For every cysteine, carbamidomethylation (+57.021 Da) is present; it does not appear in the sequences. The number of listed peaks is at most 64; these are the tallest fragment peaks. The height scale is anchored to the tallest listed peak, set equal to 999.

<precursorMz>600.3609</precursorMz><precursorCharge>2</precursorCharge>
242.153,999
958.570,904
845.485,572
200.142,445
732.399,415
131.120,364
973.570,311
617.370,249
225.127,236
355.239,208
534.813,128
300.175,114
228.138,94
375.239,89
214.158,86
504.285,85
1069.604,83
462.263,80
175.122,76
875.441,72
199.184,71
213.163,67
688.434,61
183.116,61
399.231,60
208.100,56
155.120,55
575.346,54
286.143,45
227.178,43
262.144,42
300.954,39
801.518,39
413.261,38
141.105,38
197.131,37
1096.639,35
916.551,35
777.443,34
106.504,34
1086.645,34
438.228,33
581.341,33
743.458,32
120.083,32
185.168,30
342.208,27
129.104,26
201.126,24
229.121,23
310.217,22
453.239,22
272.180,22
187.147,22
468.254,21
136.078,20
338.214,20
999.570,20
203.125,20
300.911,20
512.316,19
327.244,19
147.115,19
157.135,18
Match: LQIIDLESLR
How sure: likely
Not ruled out: LQLIDLESLR (unlikely)
Neutral mass: 1198.707 Da
Fragment annotation, taking the likeliest candidate: b2 242.153, y8 958.570, y7 845.485, y6 732.399, y5 617.370, b2-NH3 225.127, b3 355.239, y9-H2O++ 534.813, y3 375.239, a2 214.158, y4 504.285, y9-NH3 1069.604, y1 175.122, II-CO internal 199.184, SL-H2O internal 183.116, II internal 227.178, IID internal 342.208, SL internal 201.126, ID internal 229.121, b3-NH3 338.214, a3 327.244
Likely interfering peptide: NIGDIIISIDK [z=2] - y1 147.115, b2 228.138, y2 262.144, y4 462.263, y5 575.346, y6 688.434, y7 801.518, y8 916.551, y9 973.570

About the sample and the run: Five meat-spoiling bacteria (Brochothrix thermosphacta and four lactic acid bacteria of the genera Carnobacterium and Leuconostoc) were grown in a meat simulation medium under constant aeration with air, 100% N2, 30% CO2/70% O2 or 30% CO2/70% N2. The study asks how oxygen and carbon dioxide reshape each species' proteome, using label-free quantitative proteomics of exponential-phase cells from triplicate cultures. The sample: material: bacterial cells; medium: meat simulation medium; time: exponential growth phase. The proteins underwent trypsin digestion. Fragmentation: HCD; instrument: Q Exactive HF-X.